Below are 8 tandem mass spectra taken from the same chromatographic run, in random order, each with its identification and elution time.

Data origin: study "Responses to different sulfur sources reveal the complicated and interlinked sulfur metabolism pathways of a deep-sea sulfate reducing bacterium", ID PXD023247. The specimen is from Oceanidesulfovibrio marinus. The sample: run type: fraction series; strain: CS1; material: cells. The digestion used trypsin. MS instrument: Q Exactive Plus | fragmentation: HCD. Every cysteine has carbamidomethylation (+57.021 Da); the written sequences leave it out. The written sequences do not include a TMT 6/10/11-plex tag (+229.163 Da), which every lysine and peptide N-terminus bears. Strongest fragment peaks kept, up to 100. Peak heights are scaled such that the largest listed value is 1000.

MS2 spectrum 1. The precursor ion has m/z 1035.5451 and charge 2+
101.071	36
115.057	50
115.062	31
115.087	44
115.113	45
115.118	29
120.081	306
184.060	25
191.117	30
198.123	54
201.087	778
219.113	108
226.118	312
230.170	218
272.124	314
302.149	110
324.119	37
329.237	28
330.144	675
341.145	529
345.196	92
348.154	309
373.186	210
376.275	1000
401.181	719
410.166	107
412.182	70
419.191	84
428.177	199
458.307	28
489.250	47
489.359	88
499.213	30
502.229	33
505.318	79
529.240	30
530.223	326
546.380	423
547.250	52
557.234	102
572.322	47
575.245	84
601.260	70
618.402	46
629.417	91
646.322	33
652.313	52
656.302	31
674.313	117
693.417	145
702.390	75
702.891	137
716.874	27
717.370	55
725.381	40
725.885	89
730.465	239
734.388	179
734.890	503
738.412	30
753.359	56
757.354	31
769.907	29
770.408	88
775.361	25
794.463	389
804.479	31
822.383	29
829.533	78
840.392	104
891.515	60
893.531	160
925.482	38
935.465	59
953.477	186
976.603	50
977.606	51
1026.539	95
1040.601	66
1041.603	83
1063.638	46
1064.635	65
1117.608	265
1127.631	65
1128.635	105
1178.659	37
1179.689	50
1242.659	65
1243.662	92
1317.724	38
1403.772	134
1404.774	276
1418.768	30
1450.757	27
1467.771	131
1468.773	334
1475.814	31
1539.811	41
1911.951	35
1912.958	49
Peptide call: DGSYTSLPESWLEK
Chance of being right: 0.99
Peak identities:
mz,ion
230.170,tag ion
345.196,b1
376.275,y1
489.250,b3
505.318,y2
618.402,y3
652.313,b4
753.359,b5
804.479,y4
822.383,b6-H2O
840.392,b6
891.515,y5
925.482,a7
935.465,b7-H2O
953.477,b7
1026.539,parent-H2O^2
1117.608,y7
1317.724,y9
1418.768,y10
Elution time: 47.6 minutes

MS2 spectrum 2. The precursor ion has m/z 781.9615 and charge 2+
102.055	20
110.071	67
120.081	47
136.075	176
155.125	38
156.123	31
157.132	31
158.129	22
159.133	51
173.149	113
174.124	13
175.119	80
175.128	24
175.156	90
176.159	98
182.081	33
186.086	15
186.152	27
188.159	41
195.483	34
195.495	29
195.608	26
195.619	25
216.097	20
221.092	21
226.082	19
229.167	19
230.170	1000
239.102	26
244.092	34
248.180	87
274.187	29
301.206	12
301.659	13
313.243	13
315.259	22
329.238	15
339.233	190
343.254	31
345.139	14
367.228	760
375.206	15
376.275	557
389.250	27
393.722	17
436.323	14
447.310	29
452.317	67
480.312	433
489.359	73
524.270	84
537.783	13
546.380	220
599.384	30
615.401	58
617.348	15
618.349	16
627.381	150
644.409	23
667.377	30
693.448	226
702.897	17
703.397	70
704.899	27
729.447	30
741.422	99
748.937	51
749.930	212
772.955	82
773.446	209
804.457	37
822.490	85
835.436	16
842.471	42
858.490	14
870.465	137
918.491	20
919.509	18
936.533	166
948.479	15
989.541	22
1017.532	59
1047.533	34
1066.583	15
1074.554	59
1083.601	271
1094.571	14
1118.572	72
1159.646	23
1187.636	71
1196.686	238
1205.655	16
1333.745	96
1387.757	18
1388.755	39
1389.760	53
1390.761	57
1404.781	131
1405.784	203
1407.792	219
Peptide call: HLFNEFGIK
Chance of being right: 0.99
Peak identities:
mz,ion
102.055,immonium E
110.071,immonium H
120.081,immonium F
216.097,int NE-CO
226.082,int NE-H2O
230.170,tag ion
244.092,int NE
339.233,a1
367.228,b1
376.275,y1
452.317,a2
480.312,b2
489.359,y2
537.783,b7^2
546.380,y3
599.384,a3
627.381,b3
693.448,y4
741.422,b4
772.955,parent-H2O^2
773.446,parent-NH3^2
822.490,y5
842.471,a5
870.465,b5
919.509,y6-NH3
936.533,y6
989.541,a6
1017.532,b6
1066.583,y7-NH3
1074.554,b7
1083.601,y7
1159.646,a8
1187.636,b8
1196.686,y8
Elution time: 39.8 minutes

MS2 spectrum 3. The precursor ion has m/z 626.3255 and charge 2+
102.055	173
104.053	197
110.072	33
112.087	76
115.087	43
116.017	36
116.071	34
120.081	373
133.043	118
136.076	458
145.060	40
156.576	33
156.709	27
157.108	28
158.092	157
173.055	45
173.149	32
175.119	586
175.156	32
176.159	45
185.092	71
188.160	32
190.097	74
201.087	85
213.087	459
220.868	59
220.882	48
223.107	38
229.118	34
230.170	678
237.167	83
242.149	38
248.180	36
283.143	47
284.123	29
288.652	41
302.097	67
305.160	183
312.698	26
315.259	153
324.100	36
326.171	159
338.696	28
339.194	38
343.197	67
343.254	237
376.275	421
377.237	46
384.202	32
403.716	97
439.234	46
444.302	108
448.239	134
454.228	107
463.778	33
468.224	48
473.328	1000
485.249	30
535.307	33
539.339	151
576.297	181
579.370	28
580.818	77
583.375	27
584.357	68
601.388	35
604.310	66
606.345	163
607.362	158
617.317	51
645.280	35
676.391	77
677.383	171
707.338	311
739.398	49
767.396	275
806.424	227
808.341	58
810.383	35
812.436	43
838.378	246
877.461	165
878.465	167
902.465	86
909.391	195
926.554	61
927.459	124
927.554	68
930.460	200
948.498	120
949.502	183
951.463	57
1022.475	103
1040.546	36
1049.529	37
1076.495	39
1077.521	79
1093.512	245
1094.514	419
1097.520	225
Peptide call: LTYCYFR
Chance of being right: 0.99
Peak identities:
mz,ion
112.087,immonium R-NH3
120.081,immonium F
133.043,immonium C(cam)
136.076,immonium Y
157.108,y1-H2O
158.092,y1-NH3
175.119,y1
230.170,tag ion
305.160,y2-NH3
315.259,a1
343.254,b1
444.302,b2
468.224,y3-NH3
485.249,y3
579.370,a3
607.362,b3
617.317,parent-H2O^2
645.280,y4
739.398,a4
767.396,b4
808.341,y5
902.465,a5
909.391,y6
930.460,b5
1049.529,a6
1077.521,b6
Further peaks fit a co-eluting peptide: FTGAAEAAPDLQPK, 3+, precursor 625.35. Ions: y1 376.275, y2 473.328, b3 535.307, y3 601.388, b4 606.345, b5 677.383, b6 806.424, b7 877.461, y6 926.554, b8 948.498
Elution time: 35.8 minutes

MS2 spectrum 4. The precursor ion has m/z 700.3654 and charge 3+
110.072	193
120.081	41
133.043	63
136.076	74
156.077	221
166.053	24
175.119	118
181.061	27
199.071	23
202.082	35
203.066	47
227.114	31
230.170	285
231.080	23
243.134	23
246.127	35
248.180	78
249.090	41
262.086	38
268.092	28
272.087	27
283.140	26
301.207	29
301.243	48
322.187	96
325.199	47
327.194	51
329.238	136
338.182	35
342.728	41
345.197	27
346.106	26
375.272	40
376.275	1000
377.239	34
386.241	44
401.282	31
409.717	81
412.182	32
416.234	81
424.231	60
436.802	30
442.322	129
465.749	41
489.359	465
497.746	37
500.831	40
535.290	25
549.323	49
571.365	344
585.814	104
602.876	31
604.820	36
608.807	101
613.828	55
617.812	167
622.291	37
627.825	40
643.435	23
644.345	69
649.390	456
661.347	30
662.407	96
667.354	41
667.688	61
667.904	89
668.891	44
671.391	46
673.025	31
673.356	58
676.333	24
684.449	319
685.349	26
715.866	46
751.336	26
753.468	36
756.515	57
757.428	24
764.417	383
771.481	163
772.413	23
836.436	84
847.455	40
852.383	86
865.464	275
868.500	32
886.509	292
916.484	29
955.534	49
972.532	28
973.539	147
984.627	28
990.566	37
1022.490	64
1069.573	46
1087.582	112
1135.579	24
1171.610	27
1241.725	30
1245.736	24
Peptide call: VIELSDSNM[+15.9949]TDCLK
Chance of being right: 0.99
Peak identities:
mz,ion
133.043,immonium C(cam)
202.082,int SN
203.066,int SD
230.170,tag ion
231.080,int M[+15.9949]T-H2O
243.134,int IE
249.090,int M[+15.9949]T
262.086,int NM[+15.9949]
301.243,a1
325.199,y3^2
329.238,b1
376.275,y1
424.231,y5-H2O^2
442.322,b2
489.359,y2
497.746,y6-H2O^2
571.365,b3
649.390,y3
684.449,b4
753.468,b5-H2O
764.417,y4
771.481,b5
847.455,y5-H2O
865.464,y5
868.500,b6-H2O
886.509,b6
955.534,b7-H2O
973.539,b7
1069.573,b8-H2O
1087.582,b8
Elution time: 38.6 minutes

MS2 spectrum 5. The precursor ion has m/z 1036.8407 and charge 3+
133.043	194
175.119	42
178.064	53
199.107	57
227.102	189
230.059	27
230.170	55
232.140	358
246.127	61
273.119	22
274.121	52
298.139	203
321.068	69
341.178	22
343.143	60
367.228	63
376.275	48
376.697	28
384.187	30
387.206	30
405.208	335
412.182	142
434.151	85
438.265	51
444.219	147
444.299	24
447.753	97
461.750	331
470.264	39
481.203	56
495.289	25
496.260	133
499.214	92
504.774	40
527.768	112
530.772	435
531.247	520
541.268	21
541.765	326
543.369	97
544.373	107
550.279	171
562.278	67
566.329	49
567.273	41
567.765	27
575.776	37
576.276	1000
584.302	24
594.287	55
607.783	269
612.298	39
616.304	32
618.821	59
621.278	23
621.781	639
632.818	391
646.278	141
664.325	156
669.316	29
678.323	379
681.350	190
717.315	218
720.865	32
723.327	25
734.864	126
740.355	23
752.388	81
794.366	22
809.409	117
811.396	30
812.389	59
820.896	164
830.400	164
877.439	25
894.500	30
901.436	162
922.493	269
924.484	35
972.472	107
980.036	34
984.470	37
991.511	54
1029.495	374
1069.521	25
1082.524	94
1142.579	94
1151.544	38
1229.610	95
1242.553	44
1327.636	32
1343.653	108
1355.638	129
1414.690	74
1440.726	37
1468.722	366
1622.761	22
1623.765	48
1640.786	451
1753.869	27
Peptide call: HAGADAGLCCLLPEANSLGAALADSPDGR
Chance of being right: 0.99
Peak identities:
mz,ion
133.043,immonium C(cam)
175.119,y1
199.107,int PE-CO
227.102,int PE
230.170,tag ion
232.140,y2
246.127,int LC-CO
273.119,int ANS
274.121,int LC
298.139,int PEA
321.068,int CC
341.178,b5^2
367.228,b1
376.697,b6^2
387.206,int CLL
405.208,b7^2
412.182,int PEAN
434.151,int LCC
438.265,b2
444.219,y4
461.750,b8^2
495.289,b3
499.214,int PEANS
531.247,y5
541.765,b9^2
566.329,b4
612.298,int PEANSL
621.781,b10^2
646.278,y6
669.316,b11-H2O^2
678.323,b11^2
681.350,b5
717.315,y7
734.864,b12^2
752.388,b6
809.409,b7
812.389,y8-H2O
820.896,y17^2
830.400,y8
877.439,y18^2
894.500,a8
901.436,y9
922.493,b8
972.472,y10
1029.495,y11
1082.524,b9
1142.579,y12
1229.610,y13
1242.553,b10
1327.636,a11
1343.653,y14
1355.638,b11
1414.690,y15
1440.726,a12
1468.722,b12
1622.761,y17-H2O
1623.765,y17-NH3
1640.786,y17
1753.869,y18
Elution time: 48.7 minutes

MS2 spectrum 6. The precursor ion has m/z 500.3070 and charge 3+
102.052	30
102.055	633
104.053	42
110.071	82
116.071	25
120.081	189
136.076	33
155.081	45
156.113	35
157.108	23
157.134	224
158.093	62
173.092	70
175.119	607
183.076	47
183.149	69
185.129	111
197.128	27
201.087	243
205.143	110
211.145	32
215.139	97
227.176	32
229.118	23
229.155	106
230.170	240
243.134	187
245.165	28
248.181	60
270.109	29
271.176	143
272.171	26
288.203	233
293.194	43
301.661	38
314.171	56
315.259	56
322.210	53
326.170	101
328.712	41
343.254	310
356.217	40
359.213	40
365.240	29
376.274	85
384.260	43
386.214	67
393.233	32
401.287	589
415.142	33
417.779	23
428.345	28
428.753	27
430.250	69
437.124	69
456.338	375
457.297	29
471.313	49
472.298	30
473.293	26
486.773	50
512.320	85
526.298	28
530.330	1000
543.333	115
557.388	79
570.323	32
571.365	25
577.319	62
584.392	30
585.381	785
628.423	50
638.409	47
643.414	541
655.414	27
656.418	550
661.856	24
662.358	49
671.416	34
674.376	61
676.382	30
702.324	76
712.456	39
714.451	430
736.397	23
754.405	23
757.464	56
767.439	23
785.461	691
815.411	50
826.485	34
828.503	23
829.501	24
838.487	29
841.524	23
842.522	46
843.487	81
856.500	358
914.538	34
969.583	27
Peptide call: LIEAEALELIR
Chance of being right: 0.99
Peak identities:
mz,ion
102.055,immonium E
157.108,y1-H2O
157.134,int AL-CO
158.093,y1-NH3
173.092,int EA-CO
175.119,y1
183.076,int EA-H2O
185.129,int AL
201.087,int EA
215.139,int IE-CO
227.176,int LI
230.170,tag ion
243.134,int IE
271.176,y2-NH3
288.203,y2
314.171,int IEA
315.259,a1
322.210,y5^2
343.254,b1
356.217,int LEL
384.260,y3-NH3
401.287,y3
428.345,a2
456.338,b2
512.320,y4-H2O
530.330,y4
557.388,a3
570.323,y10-NH3^2
585.381,b3
628.423,a4
638.409,b4-H2O
643.414,y5
656.418,b4
714.451,y6
757.464,a5
785.461,b5
828.503,a6
829.501,a6 isotope
838.487,b6-H2O
843.487,y7
856.500,b6
914.538,y8
969.583,b7
Elution time: 55.7 minutes

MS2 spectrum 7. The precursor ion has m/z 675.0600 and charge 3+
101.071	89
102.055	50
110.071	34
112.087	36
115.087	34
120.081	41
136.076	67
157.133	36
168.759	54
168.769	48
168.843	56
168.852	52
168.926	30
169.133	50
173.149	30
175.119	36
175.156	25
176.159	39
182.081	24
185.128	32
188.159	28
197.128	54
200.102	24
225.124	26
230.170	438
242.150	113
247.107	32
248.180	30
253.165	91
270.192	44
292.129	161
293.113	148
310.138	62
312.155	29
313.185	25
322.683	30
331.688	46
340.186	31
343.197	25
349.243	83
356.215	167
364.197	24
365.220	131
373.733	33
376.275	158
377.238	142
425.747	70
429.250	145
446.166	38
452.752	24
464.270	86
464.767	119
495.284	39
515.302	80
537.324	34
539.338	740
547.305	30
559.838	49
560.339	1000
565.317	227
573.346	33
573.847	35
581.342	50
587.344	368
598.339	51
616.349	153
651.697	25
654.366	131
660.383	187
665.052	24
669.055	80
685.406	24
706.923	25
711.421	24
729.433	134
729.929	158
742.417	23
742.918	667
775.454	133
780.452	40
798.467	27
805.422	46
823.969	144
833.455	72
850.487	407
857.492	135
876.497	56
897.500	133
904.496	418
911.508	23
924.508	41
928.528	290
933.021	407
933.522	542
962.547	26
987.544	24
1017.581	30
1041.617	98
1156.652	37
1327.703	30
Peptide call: FSTPLELRPVDYK
Chance of being right: 0.99
Peak identities:
mz,ion
102.055,immonium E
112.087,immonium R-NH3
120.081,immonium F
136.076,immonium Y
169.133,int PV-CO
197.128,int PV
230.170,tag ion
270.192,int LR
312.155,int PVD
340.186,int PLE
349.243,a1
356.215,int LEL
376.275,y1
377.238,b1
425.747,y5^2
464.270,b2
495.284,y6-NH3^2
537.324,a3
539.338,y2
547.305,b3-H2O
560.339,y7^2
565.317,b3
587.344,b8^2
616.349,y8-NH3^2
654.366,y3
669.055,parent-H2O^3
685.406,b10^2
729.929,y10^2
742.918,b11^2
775.454,b5
780.452,y11^2
823.969,y12^2
833.455,y5-NH3
850.487,y5
876.497,a6
904.496,b6
1017.581,b7
1156.652,b8-NH3
Elution time: 43.8 minutes

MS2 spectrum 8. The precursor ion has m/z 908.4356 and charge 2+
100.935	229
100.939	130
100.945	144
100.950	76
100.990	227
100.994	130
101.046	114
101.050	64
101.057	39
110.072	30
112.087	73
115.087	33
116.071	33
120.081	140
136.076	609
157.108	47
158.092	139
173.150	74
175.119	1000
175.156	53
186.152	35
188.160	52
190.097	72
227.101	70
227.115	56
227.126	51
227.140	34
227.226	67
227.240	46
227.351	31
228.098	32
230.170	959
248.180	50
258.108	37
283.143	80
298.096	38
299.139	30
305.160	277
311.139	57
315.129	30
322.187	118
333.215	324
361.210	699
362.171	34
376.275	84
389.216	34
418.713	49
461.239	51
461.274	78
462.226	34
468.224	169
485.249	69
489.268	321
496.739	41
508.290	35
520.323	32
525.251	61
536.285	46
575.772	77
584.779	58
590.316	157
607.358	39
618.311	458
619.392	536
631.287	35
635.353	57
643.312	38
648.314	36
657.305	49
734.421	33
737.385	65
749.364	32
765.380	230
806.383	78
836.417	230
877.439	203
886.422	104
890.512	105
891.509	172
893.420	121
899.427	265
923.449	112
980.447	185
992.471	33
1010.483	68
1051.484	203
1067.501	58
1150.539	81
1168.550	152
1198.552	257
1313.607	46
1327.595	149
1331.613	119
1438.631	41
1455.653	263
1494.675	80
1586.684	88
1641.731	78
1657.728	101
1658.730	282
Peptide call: MQEFASSGTYYFR
Chance of being right: 0.99
Peak identities:
mz,ion
112.087,immonium R-NH3
120.081,immonium F
136.076,immonium Y
157.108,y1-H2O
158.092,y1-NH3
175.119,y1
230.170,tag ion
258.108,int QE
283.143,int YF-CO
305.160,y2-NH3
311.139,int YF
322.187,y2
333.215,a1
361.210,b1
461.274,a2
468.224,y3-NH3
485.249,y3
489.268,b2
590.316,a3
618.311,b3
631.287,y4-NH3
648.314,y4
737.385,a4
749.364,y5
765.380,b4
806.383,y6
836.417,b5
893.420,y7
899.427,parent-H2O^2
923.449,b6
980.447,y8
992.471,b7-H2O
1010.483,b7
1051.484,y9
1067.501,b8
1150.539,b9-H2O
1168.550,b9
1198.552,y10
1313.607,b10-H2O
1327.595,y11
1331.613,b10
1438.631,y12-NH3
1455.653,y12
1494.675,b11
1641.731,b12
Elution time: 40.0 minutes